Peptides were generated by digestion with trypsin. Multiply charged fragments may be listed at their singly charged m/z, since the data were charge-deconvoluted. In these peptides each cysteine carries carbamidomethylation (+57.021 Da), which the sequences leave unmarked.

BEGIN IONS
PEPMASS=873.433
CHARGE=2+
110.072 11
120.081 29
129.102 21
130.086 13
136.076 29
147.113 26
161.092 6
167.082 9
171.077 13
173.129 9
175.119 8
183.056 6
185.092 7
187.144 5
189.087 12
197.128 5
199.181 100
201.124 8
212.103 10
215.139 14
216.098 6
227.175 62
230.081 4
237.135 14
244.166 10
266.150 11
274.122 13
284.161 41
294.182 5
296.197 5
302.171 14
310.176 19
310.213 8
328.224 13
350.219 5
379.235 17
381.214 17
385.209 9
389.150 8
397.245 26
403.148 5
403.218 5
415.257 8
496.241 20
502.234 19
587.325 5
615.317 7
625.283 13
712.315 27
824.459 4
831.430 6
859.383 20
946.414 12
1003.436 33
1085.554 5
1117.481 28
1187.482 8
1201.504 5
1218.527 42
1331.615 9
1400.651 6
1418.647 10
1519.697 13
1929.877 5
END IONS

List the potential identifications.
LITSLTNGSFSEDAYK (near certain, 99%)

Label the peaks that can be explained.
199.181  a2
227.175  b2
1218.527  y11
284.161  int ITS-H2O
1003.436  y9
120.081  imm F
136.076  imm Y
1117.481  y10
712.315  y6
397.245  b4-H2O
147.113  y1
129.102  y1-H2O
859.383  y7
496.241  y4
310.176  y2
381.214  y3
215.139  int IT
302.171  int ITS
625.283  y5
171.077  int TS-H2O
328.224  b3
1519.697  y14
130.086  y1-NH3
946.414  y8
189.087  int TS
1418.647  y13
173.129  int SL-CO
1331.615  y12
201.124  int SL
415.257  b4
310.213  b3-H2O
161.092  int TS-CO
216.098  int TN
187.144  int IT-CO
1201.504  y11-NH3
403.148  int SEDA
403.218  int TSLT
197.128  int IT-H2O